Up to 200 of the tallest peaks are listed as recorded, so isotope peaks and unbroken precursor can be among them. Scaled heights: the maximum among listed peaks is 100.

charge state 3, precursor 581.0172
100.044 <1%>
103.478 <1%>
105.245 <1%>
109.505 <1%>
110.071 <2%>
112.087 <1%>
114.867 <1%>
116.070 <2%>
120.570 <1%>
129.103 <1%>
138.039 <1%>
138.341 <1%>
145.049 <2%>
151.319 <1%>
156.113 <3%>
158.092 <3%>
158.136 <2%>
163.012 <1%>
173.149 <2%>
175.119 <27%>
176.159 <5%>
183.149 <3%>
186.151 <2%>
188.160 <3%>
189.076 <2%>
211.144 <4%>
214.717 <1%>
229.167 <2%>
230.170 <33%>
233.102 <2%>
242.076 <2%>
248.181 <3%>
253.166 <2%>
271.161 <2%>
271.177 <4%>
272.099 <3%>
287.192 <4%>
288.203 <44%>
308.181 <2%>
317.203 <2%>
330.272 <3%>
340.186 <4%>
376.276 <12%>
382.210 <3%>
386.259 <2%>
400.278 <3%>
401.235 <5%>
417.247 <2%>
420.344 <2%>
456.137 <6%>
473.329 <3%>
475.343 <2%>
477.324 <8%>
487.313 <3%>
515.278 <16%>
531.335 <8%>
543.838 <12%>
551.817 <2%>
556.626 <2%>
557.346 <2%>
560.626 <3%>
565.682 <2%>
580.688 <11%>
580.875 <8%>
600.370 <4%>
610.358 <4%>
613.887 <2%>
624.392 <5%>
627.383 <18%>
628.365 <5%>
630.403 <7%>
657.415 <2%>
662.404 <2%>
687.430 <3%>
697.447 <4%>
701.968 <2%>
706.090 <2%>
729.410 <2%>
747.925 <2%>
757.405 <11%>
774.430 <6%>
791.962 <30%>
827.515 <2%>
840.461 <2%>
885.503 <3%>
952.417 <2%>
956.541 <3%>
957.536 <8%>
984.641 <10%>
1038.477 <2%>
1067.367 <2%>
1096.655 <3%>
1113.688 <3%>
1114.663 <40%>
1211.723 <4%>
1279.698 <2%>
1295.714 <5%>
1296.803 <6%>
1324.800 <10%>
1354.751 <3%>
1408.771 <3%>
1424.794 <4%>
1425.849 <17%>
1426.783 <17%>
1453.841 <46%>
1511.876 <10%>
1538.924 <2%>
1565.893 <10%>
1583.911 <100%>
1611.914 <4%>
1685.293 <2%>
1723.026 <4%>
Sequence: (tmt)-GNNLEK(tmt)PLELR (confidence 99%)
PTMs: a TMT 6/10/11-plex tag on the N-terminus and a TMT 6/10/11-plex tag on K6
Elemental formula: C71[13C]8H135N19[15N]2O22
Calculated mass: 1740.0300 Da
Mass error: -0.1 ppm
Cleavages seen: 10 of 10
Protein: Desmoglein 3 (DSG2, A0A8C0SFV3)
Taxon: Canis lupus
Order not shown by the fragments: none
Fragment annotation: 175.119 y1, 288.203 y2, 417.247 y3, 627.383 y5, 984.641 y6, 1113.688 y7, 557.346 y7²⁺, 613.887 y8²⁺, 287.192 b1, 401.235 b2, 515.278 b3, 628.365 b4, 757.405 b5, 1114.663 b6, 1211.723 b7, 1324.800 b8, 1453.841 b9, 158.092 y1-NH3, 271.177 y2-NH3, 1096.655 b6-H2O, 600.370 a4, 729.410 a5, 1296.803 a8, 1425.849 a9, 340.186 int PLE, 697.447 int LEK(tmt)P, 112.087 immonium R-NH3, 230.170 cleaved tag

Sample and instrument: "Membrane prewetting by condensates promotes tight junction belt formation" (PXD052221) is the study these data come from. Organism of origin: Canis lupus familiaris. Conditions of this sample: strain: MDCK-II. Digestion protease: trypsin. Spectra from Orbitrap Fusion Lumos.